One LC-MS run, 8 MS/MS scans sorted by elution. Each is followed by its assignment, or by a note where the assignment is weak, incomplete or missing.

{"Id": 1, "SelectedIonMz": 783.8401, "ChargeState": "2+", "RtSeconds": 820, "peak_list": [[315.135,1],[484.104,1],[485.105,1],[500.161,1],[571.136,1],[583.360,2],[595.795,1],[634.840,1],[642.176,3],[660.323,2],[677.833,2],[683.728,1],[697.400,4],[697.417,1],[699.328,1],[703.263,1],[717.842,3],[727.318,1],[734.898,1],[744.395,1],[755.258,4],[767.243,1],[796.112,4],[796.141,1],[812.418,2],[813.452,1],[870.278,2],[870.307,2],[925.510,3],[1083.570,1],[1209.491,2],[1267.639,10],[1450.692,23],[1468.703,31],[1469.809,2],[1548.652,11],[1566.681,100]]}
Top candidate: NSS[+79.9663]DSAIDNPKPNK
ID confidence: 0.55
Close rivals: NS[+79.9663]SDSAIDNPKPNK, 0.40
From protein: Transcriptional regulator ATRX (ATRX, P46100)
Fragment annotation (first sequence): 583.360: y5, 697.400: y6, 812.418: y7, 925.510: y8, 1083.570: y10, 484.104: b4, 571.136: b5, 642.176: b6, 755.258: b7, 870.278: b8, 1209.491: b11, 1267.639: y12-H3PO4, 677.833: y13-H3PO4 2+, 1566.681: p

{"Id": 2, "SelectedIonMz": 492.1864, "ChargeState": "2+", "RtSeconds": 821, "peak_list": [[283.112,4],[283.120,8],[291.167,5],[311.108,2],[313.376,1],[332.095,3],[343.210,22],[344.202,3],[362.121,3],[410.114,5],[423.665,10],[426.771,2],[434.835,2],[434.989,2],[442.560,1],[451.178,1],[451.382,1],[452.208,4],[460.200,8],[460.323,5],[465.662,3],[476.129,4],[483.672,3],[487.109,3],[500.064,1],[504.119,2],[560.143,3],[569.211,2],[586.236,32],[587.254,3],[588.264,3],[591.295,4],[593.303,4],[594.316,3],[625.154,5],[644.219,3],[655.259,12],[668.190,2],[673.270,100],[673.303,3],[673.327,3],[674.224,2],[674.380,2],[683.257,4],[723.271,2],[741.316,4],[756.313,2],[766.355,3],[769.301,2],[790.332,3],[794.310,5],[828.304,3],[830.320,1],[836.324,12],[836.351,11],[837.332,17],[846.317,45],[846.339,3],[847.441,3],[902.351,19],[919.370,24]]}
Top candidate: M[+15.9949]YSY[+79.9663]PAR
ID confidence: 0.99
Close rivals: nothing close
Elemental formula: C40H59N10O15PS
Calculated monoisotopic mass: 982.3620 Da
Explained intensity: 42%
Backbone bonds with an ion: 4 of 6
From protein: Heterogeneous nuclear ribonucleoproteins C1/C2 (HNRNPC, P07910)
Order not shown by the fragments: P5-R7
Fragment annotation: 343.210: y3, 586.236: y4, 673.270: y5, 836.324: y6, 311.108: b2, 569.211: y4-NH3, 655.259: y5-H2O, 674.224: b5-CH4SO, 283.112: a2, 483.672: p-NH3 2+

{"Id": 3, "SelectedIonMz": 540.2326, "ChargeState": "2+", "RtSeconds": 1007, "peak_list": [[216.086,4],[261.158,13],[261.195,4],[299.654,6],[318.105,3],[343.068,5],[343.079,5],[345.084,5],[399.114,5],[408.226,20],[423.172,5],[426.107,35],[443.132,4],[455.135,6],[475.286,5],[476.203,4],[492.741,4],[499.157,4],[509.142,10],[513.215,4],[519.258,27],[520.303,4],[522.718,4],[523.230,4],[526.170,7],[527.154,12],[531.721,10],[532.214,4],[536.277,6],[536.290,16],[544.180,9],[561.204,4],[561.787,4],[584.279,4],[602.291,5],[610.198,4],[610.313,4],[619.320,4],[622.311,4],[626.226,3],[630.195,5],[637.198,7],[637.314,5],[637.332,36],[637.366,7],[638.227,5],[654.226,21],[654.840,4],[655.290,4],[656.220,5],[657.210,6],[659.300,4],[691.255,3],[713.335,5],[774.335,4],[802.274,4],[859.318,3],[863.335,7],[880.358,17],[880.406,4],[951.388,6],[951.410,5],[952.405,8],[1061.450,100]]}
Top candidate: QAY[+79.9663]TQFGGK
ID confidence: 0.99
Close rivals: nothing close
Elemental formula: C45H67N12O17P
Calculated monoisotopic mass: 1078.4485 Da
Explained intensity: 45%
Backbone bonds with an ion: 6 of 8
From protein: Proteasome subunit alpha type-4 (PSMA4, P25789)
Order not shown by the fragments: G7-K9
Fragment annotation: 261.158: y3, 408.226: y4, 536.277: y5, 637.332: y6, 880.358: y7, 951.388: y8, 476.203: y8 2+, 443.132: b3, 544.180: b4, 519.258: y5-NH3, 619.320: y6-H2O, 863.335: y7-NH3, 426.107: b3-NH3, 526.170: b4-H2O, 527.154: b4-NH3, 654.226: b5-H2O, 802.274: b6-NH3, 859.318: b7-NH3, 531.721: p-NH3 2+, 345.084: int(Y[+79.9663]T)

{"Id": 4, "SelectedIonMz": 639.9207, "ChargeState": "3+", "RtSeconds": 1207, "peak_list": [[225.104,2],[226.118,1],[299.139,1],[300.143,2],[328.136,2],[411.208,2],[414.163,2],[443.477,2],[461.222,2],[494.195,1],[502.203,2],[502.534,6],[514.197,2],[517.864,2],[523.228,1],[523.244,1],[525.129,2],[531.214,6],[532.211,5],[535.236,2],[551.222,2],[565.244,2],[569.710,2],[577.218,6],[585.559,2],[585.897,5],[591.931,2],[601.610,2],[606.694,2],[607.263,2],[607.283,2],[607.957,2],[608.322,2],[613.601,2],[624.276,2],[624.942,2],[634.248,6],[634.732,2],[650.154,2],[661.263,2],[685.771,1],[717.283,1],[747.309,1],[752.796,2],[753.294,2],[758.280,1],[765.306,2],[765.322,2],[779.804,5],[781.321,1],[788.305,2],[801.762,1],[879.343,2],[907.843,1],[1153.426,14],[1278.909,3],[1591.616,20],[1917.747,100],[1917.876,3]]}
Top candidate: YYSHVDYRDY[+79.9663]DEGR
ID confidence: 0.75
Close rivals: YYSHVDY[+79.9663]RDYDEGR, 0.10
From protein: Periphilin-1 (PPHLN1, Q8NEY8)
Fragment annotation (first sequence): 1153.426: y8, 577.218: y8 2+, 634.732: y9 2+, 752.796: y11 2+, 1591.616: y12, 414.163: b3, 551.222: b4, 765.322: b6, 747.309: b6-H2O, 299.139: a2, 523.228: a4, 607.263: p-H3PO4 3+, 634.248: p-NH3 3+, 1917.747: p, 753.294: y11 2+ M+1

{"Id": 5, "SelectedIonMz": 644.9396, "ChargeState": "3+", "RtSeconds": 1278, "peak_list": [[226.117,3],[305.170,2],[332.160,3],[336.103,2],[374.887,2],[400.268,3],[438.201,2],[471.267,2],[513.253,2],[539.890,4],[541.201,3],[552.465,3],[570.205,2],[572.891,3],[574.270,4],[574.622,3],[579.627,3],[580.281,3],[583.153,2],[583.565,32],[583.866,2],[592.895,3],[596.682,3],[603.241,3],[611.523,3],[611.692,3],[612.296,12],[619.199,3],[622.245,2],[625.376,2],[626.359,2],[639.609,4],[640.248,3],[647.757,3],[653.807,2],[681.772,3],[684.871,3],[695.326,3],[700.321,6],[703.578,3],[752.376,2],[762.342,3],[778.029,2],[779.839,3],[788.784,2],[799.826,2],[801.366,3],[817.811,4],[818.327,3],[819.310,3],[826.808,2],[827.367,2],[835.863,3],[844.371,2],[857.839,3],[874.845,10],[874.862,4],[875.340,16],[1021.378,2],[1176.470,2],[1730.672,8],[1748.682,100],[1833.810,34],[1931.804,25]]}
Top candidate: ALPQNDDHY[+79.9663]VMQEHR
ID confidence: 0.60
Close rivals: nothing close
Fragment annotation: 700.321: y5, 647.757: y9 2+, 1748.682: y13, 874.845: y13 2+, 583.565: y13 3+, 817.811: y12-NH3 2+, 1730.672: y13-H2O, 875.340: y13 2+ M+1

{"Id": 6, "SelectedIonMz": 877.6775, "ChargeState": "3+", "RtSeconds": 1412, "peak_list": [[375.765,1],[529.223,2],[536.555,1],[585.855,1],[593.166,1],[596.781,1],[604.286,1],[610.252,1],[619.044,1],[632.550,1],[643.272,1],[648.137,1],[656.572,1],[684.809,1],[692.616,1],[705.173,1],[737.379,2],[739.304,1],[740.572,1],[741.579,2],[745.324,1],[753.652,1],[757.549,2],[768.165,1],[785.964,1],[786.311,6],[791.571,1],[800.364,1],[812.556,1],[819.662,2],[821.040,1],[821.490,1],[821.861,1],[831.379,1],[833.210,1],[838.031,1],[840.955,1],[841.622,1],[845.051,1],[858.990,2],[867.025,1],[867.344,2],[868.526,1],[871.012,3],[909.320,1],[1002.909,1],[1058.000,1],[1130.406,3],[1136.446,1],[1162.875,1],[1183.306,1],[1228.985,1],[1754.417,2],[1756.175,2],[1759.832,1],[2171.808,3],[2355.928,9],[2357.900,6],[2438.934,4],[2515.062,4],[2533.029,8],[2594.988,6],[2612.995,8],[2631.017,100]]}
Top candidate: SSTPSS[+79.9663]PTGTSSS[+79.9663]DSGGHHIGWGER
ID confidence: 0.10
Close rivals: SSTPSS[+79.9663]PTGTS[+79.9663]SSDSGGHHIGWGER, 0.10; SSTPSS[+79.9663]PTGTSS[+79.9663]SDSGGHHIGWGER, 0.10; SST[+79.9663]PSSPTGTSSS[+79.9663]DSGGHHIGWGER, 0.05
Fragment annotation (first sequence): 604.286: y5, 596.781: y11 2+, 1002.909: y19 2+, 2171.808: y20, 2355.928: y22, 1228.985: y23 2+, 529.223: b6-H3PO4, 2438.934: b24-H2O, 2631.017: p

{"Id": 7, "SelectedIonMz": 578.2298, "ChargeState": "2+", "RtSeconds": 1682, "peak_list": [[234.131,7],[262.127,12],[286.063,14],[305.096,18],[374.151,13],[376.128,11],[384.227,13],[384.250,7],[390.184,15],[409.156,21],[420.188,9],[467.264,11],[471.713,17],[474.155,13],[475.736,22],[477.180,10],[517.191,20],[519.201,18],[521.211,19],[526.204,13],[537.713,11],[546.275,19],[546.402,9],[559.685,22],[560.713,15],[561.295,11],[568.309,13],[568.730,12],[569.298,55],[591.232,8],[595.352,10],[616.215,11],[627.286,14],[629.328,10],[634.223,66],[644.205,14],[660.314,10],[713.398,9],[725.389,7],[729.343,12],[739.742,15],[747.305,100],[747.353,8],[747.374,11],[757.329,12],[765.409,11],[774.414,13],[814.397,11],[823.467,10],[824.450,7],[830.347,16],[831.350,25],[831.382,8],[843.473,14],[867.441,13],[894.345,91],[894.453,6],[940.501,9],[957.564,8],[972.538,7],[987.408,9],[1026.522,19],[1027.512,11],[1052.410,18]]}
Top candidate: NFM[+15.9949]IDTY[+79.9663]R
ID confidence: 0.99
Close rivals: nothing close
Elemental formula: C47H71N12O18PS
Calculated monoisotopic mass: 1154.4468 Da
Explained intensity: 32%
Backbone bonds with an ion: 5 of 7
Order not shown by the fragments: T6-R8
Fragment annotation: 519.201: y3, 634.223: y4, 747.305: y5, 894.345: y6, 521.211: y7 2+, 409.156: b3, 616.215: y4-H2O, 830.347: y6-CH4SO

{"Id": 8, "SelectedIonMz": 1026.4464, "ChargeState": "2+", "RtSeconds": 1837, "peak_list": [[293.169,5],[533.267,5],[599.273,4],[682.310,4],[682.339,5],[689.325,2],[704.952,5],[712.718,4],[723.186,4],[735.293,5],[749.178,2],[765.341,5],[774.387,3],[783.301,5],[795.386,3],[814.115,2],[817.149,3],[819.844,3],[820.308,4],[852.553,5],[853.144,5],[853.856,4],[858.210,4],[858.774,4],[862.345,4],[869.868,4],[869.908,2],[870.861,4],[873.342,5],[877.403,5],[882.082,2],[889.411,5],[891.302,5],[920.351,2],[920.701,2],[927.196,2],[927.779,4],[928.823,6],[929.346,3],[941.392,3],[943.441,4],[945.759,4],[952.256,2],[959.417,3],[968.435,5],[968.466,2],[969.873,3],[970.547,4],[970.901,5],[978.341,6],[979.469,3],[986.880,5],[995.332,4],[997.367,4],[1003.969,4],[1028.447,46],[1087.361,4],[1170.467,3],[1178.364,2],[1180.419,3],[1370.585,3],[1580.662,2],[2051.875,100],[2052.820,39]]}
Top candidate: TGSNISGASS[+79.9663]DISLDEQYK
ID confidence: 0.20
Close rivals: TGSNISGAS[+79.9663]SDISLDEQYK, 0.20; TGSNIS[+79.9663]GASSDISLDEQYK, 0.15
Fragment annotation (first sequence): 682.310: y5, 795.386: y6, 1170.467: b12, 1370.585: b14, 599.273: b7-H2O, 959.417: b11-H3PO4, 2051.875: p

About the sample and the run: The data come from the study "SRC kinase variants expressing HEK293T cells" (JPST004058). Sample origin: Homo sapiens. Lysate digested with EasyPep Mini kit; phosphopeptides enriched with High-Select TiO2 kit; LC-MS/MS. Experimental condition: strain: HEK293T; material: cell lysate; extract: TiO2 phosphopeptide enrichment. Digestion: trypsin.